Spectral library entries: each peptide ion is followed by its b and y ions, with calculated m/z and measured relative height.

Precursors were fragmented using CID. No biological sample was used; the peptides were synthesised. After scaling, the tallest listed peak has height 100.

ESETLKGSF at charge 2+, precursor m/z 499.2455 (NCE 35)
438.23|100 "y4"
551.32|31 "y5"
166.09|26 "y1"
652.37|22 "y6"
310.14|18 "y3"
416.71|11 "b8++"
781.41|9 "y7"
832.40|9 "b8"
253.12|7 "y2"
276.16|4 "y5++"
391.21|4 "y7++"
560.26|4 "b5"
217.08|2 "b2"
346.12|2 "b3"
447.17|2 "b4"
373.19|1 "b7++"
434.72|1 "y8++"
688.35|1 "b6"
868.44|1 "y8"

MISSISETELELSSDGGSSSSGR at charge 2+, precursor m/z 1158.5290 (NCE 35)
983.40|100 "y11"
1096.49|65 "y12"
896.37|60 "y10"
1225.53|44 "y13"
694.31|31 "y8"
1338.61|31 "y14"
809.34|25 "y9"
1784.78|24 "y18"
1568.70|20 "y16"
1333.66|17 "b12"
1220.57|15 "b11"
1467.66|13 "y15"
1036.47|10 "y21++"
1091.53|10 "b10"
1420.69|10 "b13"
978.44|9 "b9"
637.29|8 "y7"
849.40|8 "b8"
1697.75|8 "y17"
580.27|7 "y6"
493.24|6 "y5"
1622.75|6 "b15"
1823.82|6 "b18"
1679.77|5 "b16"
406.20|4 "y4"
748.35|3 "b7"
784.86|3 "y16++"
1093.01|3 "y22++"
419.20|2 "b4"
532.28|2 "b5"
734.33|2 "y15++"
892.89|2 "y18++"
1736.79|2 "b17"
1897.86|2 "y19"
1910.85|2 "b19"
1997.89|2 "b20"
492.20|1 "y11++"
619.31|1 "b6"
669.81|1 "y14++"
1984.89|1 "y20"

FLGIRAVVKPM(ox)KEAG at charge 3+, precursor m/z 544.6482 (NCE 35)
523.29|100 "y10++"
686.39|62 "y13++"
648.30|44 "y6"
856.54|25 "b8"
742.93|16 "y14++"
324.65|12 "y6++"
678.91|9 "b12++"
984.64|9 "b9"
757.47|8 "b7"
261.16|5 "b2"
388.70|3 "y7++"
404.21|3 "y4"
776.40|3 "y7"
438.24|2 "y8++"
487.77|2 "y9++"
492.82|2 "b9++"
658.40|2 "b6"
875.47|2 "y8"
379.24|1 "b7++"
657.88|1 "y12++"

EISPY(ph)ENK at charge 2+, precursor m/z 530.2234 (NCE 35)
365.64|100 "y5++"
409.16|57 "y6++"
730.28|20 "y5"
817.31|20 "y6"
243.13|4 "b2"
261.16|2 "y2"
330.17|2 "b3"
390.20|1 "y3"

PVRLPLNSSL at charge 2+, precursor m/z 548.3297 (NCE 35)
482.78|100 "b9++"
439.27|60 "b8++"
466.31|48 "b4"
790.49|46 "b7"
676.45|39 "b6"
630.35|34 "y6"
395.75|31 "b7++"
877.53|29 "b8"
353.23|20 "b3"
743.43|16 "y7"
899.53|16 "y8"
219.13|15 "y2"
964.56|11 "b9"
306.17|8 "y3"
420.21|6 "y4"
197.13|4 "b2"
533.29|4 "y5"
563.37|4 "b5"
338.73|2 "b6++"
998.60|2 "y9"

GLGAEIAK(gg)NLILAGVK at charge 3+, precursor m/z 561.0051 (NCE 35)
755.95|100 "y14++"
541.30|88 "b6"
600.41|73 "y6"
487.32|68 "y5"
597.85|32 "b11++"
535.34|31 "y9++"
691.92|29 "y12++"
612.34|22 "b7"
374.24|20 "y4"
357.25|19 "y7++"
627.40|17 "y11++"
654.39|17 "b12++"
428.21|16 "b5"
727.44|14 "y13++"
570.86|12 "y10++"
718.42|10 "b14++"
303.20|9 "y3"
414.27|9 "y8++"
689.91|9 "b13++"
713.49|9 "y7"
827.53|9 "y8"
484.76|8 "b9++"
767.95|8 "b15++"
427.74|7 "b8++"
299.17|6 "b4"
171.11|5 "b2"
228.13|4 "b3"
244.17|4 "y5++"
854.47|4 "b8"
300.71|3 "y6++"
968.52|3 "b9"
1081.60|3 "b10"
246.18|2 "y2"
812.49|1 "y15++"